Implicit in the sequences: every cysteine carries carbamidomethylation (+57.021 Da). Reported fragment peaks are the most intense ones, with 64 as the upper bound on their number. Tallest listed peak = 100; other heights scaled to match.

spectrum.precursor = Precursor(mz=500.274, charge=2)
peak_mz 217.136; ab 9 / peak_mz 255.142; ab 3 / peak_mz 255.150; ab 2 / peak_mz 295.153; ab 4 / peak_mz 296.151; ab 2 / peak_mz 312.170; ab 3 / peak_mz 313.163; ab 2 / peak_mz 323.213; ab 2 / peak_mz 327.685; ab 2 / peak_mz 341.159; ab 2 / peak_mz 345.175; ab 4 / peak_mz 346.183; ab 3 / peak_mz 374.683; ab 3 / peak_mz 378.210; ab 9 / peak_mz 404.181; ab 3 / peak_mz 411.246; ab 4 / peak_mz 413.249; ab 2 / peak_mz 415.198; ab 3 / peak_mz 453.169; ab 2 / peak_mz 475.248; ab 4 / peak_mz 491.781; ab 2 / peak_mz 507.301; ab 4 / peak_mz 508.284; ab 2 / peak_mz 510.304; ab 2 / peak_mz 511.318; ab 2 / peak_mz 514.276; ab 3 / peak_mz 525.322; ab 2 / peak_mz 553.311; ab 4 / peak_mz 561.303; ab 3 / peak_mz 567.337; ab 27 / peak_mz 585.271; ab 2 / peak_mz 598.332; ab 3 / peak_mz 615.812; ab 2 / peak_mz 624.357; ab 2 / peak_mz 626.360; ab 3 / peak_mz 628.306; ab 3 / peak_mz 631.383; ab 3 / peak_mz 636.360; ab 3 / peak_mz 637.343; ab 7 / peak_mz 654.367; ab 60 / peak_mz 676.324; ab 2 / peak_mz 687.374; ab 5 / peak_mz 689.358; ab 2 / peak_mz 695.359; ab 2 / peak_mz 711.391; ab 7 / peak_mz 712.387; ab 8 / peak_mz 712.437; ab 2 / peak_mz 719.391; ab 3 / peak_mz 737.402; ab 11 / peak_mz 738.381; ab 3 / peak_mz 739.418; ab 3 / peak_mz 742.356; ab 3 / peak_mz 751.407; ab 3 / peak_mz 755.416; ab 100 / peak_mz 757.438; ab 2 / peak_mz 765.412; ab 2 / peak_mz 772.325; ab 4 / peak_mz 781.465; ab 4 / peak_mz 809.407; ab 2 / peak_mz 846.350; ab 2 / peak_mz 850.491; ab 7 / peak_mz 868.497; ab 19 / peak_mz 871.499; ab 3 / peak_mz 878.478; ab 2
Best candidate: MLTSGVVHR
Chance of being right: 0.99
Modified residues: none; Chemical formula: C42H74N14O12S; Bond coverage: 5 of 8; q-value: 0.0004; Measured neutral mass: 998.533 Da; Order not fixed by the main ion series: G5-V6, V7-R9
Peak assignments:
mz,ion
411.246,y3
567.337,y5
654.367,y6
327.685,y6^2
755.416,y7
378.210,y7^2
868.497,y8
346.183,b3
295.153,y2-NH3
636.360,y6-H2O
637.343,y6-NH3
737.402,y7-H2O
738.381,y7-NH3
850.491,y8-H2O
415.198,b4-H2O
217.136,a2
345.175,internal-TSGV

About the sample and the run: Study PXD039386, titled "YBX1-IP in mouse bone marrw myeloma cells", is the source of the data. The sample was taken from Mus musculus. Conditions of this sample: material: bone marrow myeloma cells; treatment: immunoprecipitation with anti-YBX1 antibody; extract: YBX1 immunoprecipitate, in-gel trypsin digest. The peptides come from proteins digested with trypsin. Instrument used: Q Exactive HF. Fragmentation used: CID.